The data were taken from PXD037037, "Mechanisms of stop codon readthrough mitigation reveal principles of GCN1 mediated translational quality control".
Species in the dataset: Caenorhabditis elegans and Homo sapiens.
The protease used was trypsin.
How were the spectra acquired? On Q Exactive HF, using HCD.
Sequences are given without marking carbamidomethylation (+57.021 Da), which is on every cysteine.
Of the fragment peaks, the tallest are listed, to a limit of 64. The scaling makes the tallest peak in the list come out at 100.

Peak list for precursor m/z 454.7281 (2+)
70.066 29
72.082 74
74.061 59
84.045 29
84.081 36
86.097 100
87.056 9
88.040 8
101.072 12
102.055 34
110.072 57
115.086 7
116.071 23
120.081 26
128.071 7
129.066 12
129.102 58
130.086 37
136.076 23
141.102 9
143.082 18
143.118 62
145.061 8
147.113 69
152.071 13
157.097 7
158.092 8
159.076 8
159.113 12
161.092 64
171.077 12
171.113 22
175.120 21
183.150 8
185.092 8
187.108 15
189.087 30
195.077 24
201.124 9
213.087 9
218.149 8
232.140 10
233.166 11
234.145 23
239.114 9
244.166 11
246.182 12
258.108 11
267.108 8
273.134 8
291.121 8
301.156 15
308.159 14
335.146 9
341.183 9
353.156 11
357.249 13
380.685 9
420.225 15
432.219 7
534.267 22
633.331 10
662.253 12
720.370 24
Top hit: TSSVNWSK (near certain)
PTMs: none | Formula: C39H61N11O14 | Theoretical neutral mass: 907.4399 Da | Precursor mass error: +1.9 ppm | Share of listed intensity explained: 40% | Bond coverage: 6 of 7 | Species: Caenorhabditis elegans | Measured neutral mass: 907.442 Da | Residues whose order the peaks leave open: T1-S2
Marked peaks: 147.113 = y1+, 234.145 = y2+, 420.225 = y3+, 534.267 = y4+, 633.331 = y5+, 720.370 = y6+, 189.087 = b2+, 129.102 = y1-H2O+, 130.086 = y1-NH3+, 171.077 = b2-H2O+, 258.108 = b3-H2O+, 74.061 = a1+, 161.092 = a2+, 72.082 = imm. V, 84.081 = imm. K-NH3, 87.056 = imm. N